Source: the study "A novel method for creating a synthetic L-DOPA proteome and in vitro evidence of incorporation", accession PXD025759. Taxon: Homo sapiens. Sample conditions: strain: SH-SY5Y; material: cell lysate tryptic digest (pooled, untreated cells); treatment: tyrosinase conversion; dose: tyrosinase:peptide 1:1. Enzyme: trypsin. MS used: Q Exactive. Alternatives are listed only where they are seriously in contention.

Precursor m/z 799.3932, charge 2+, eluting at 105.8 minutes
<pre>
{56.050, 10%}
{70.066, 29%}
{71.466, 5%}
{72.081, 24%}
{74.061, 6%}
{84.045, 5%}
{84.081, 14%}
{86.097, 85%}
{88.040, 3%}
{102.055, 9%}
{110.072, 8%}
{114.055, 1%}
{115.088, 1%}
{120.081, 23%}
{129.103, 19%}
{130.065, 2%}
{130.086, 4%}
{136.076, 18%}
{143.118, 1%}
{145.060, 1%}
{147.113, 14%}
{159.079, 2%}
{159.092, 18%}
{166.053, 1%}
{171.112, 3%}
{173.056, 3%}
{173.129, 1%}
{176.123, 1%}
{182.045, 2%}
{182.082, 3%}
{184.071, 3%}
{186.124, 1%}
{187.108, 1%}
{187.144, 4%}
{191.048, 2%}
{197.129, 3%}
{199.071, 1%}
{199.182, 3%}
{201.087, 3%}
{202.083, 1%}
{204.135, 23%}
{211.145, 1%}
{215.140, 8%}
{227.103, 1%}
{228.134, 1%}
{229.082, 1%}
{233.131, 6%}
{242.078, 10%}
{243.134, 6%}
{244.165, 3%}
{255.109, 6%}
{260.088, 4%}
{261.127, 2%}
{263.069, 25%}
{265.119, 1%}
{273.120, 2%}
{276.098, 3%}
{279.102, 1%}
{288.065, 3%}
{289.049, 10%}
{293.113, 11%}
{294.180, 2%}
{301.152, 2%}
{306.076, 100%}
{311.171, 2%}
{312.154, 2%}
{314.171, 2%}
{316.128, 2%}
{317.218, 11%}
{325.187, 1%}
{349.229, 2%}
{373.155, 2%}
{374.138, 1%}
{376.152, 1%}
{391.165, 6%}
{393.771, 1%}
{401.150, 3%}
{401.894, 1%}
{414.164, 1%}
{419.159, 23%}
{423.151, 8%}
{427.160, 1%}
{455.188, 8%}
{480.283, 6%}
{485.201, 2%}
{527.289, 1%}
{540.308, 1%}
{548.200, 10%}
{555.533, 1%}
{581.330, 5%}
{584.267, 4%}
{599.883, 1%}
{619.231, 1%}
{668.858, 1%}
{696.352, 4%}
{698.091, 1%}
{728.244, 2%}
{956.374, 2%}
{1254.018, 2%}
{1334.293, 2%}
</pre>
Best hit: (+43.01)-DM(+15.99)LEAGILDTYLGK
How sure: 90%
Mass error: +0.8 ppm | Explained intensity: 59% | Bonds covered: 9 of 13 | Protein's organism: Homo sapiens
Ion assignments: imm(T) (74.061) | imm(E-H2O) (84.045) | imm(K-NH3) (84.081) | imm(L/I) (86.097) | imm(D) (88.040) | imm(E) (102.055) | y(1)-H2O (129.103) | y(1)-NH3 (130.086) | imm(Y) (136.076) | internal-GI-CO (143.118) | y(1) (147.113) | internal-GI (171.112) | y(2)-H2O (186.124) | y(2)-NH3 (187.108) | internal-EA (201.087) | y(2) (204.135) | internal-LE-CO (215.140) | internal-M(+15.99)L-CO (233.131) | b(2)-CH4SO (242.078) | internal-LE (243.134) | internal-M(+15.99)L (261.127) | internal-TY (265.119) | b(2)-H2O (288.065) | b(2) (306.076) | internal-LEA (314.171) | y(3) (317.218) | a(3) (391.165) | b(3)-H2O (401.150) | b(3) (419.159) | y(4) (480.283) | b(4) (548.200) | y(5) (581.330) | y(6) (696.352)